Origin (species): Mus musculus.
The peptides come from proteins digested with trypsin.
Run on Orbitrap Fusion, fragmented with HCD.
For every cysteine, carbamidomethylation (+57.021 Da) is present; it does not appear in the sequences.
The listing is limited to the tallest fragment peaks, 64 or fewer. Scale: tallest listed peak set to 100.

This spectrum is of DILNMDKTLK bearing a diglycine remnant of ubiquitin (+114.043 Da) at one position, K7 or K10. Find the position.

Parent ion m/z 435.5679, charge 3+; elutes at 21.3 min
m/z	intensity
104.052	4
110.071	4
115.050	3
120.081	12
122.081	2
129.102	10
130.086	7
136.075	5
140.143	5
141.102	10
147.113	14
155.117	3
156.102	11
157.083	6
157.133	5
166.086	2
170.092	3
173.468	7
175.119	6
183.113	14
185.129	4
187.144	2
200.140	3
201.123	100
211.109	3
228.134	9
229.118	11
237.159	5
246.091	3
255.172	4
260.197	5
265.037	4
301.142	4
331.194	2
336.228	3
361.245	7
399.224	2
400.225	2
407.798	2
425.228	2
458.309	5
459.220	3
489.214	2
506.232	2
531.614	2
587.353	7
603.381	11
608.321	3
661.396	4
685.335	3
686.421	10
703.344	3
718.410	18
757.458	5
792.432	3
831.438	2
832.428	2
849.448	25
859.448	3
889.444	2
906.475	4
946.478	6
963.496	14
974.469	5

Site = K7; peptide = DILNMDK[GG]TLK. Checked against y1 at 147.113, y2 at 260.197 and y3 at 361.245: K7 fits, no fit for K10.

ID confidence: 99%
Labelled peaks: [(147.113, "y1"), (260.197, "y2"), (361.245, "y3"), (603.381, "y4"), (718.410, "y5"), (849.448, "y6"), (425.228, "y6^2"), (963.496, "y7"), (229.118, "b2"), (129.102, "y1-18"), (130.086, "y1-17"), (831.438, "y6-18"), (832.428, "y6-17"), (211.109, "b2-18"), (201.123, "a2"), (200.140, "int. LN-28"), (228.134, "int. LN"), (246.091, "int. NM"), (459.220, "int. DK[GG]T"), (489.214, "int. MDK[GG]"), (104.052, "Imm-M")]